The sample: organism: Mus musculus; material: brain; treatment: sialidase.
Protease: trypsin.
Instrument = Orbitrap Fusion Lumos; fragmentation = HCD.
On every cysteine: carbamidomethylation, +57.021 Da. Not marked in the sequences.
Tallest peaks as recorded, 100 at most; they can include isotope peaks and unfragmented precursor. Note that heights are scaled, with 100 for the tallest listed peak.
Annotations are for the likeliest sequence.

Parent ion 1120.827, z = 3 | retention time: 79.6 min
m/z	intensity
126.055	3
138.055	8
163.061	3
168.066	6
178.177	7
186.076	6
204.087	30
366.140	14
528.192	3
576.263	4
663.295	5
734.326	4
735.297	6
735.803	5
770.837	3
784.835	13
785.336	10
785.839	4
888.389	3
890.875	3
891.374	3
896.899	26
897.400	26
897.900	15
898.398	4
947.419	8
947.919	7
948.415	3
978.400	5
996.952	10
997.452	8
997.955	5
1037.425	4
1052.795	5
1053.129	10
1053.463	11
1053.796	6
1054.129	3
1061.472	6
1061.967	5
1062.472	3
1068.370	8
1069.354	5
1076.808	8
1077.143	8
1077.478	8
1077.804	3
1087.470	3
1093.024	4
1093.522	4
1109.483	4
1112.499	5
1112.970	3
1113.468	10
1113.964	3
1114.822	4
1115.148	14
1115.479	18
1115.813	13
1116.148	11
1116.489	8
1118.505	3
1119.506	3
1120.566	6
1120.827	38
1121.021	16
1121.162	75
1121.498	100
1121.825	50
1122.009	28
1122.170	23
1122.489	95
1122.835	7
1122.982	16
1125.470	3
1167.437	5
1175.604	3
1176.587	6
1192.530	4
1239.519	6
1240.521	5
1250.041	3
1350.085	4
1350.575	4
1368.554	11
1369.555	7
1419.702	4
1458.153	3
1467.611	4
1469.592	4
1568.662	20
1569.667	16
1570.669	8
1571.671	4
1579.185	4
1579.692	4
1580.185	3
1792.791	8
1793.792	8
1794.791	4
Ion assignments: 576.26 y5 | 663.30 y6 +S | 734.33 y7 +A | 978.40 y9 +DE | 1125.47 y10 +F | 1368.55 y12 +EN | 1467.61 y13 +V | 1792.79 y16 +PDL | 896.90 y16++ | 1469.59 b13 | 735.30 b13++ | 1568.66 b14 +V | 784.84 b14++ | 890.88 b16++ +PD | 947.42 b17++ +L | 996.95 b18++ +V | 1061.47 b19++ +E | 1118.51 b20++ +N | 1579.19 b28++ | 888.39 y16-NH3++ | 1109.48 b20-H2O++ | 1114.82 parent-H2O+++ | 1115.15 parent-NH3+++ | 1120.83 parent+++ | 735.80 b13++ M+1 | 785.34 b14++ M+1 | 785.84 b14++ M+2 | 891.37 b16++ M+1 | 897.40 y16++ M+1 | 897.90 y16++ M+2 | 898.40 y16++ M+3 | 947.92 b17++ M+1 | 948.42 b17++ M+2 | 997.45 b18++ M+1 | 997.96 b18++ M+2 | 1061.97 b19++ M+1 | 1062.47 b19++ M+2 | 1115.48 parent-NH3+++ M+1 | 1115.81 parent-NH3+++ M+2 | 1116.15 parent-NH3+++ M+3 | 1121.16 parent+++ M+1 | 1121.50 parent+++ M+2 | 1121.83 parent+++ M+3 | 1369.56 y12 M+1 | 1569.67 b14 M+1 | 1570.67 b14 M+2 | 1571.67 b14 M+3 | 1579.69 b28++ M+1 | 1580.19 b28++ M+2 | 1793.79 y16 M+1 | 1794.79 y16 M+2
Likeliest peptide: APKPEDIDEEDDDVPDLVENFDEASKN(deam)EAN
Confidence: low
Lower-ranked matches: APKPEDIDEEDDDVPDLVENFDEASKNEAN(deam) (very low)
Positional isomers that this scan does not fully resolve.
Observed mass: 3359.459 Da